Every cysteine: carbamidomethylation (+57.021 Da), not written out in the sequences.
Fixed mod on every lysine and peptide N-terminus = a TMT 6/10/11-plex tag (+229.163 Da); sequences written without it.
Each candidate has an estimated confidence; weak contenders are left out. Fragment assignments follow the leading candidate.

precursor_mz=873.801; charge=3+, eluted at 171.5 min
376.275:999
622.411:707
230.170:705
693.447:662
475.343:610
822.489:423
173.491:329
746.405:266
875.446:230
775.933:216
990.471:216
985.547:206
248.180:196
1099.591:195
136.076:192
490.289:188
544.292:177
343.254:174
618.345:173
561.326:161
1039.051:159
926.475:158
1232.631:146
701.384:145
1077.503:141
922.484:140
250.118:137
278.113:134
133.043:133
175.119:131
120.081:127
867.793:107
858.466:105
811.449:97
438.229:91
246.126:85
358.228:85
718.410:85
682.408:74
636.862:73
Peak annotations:
175.119 y_1+
230.170 whole tag
358.228 b_1+
544.292 b_3+
636.862 b_7++
701.384 b_8++
867.793 parent-H2O+++
922.484 b_12++
Sequences that fit:
- QADLEKEELAEELASSVSGR - 0.90
Modifications: only the fixed ones
Molecular formula: C105[13C]8H189N27[15N]2O41
Share of listed intensity explained: 17%
Stretches of unproven order: A2-D3, L4-E7, L9-E12, L13-G19

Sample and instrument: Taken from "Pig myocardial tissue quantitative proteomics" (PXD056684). Source organism: Sus scrofa domesticus. The sample: strain: Large White; material: myocardial tissue. Protease: trypsin. Data were collected with HCD fragmentation on Orbitrap Fusion.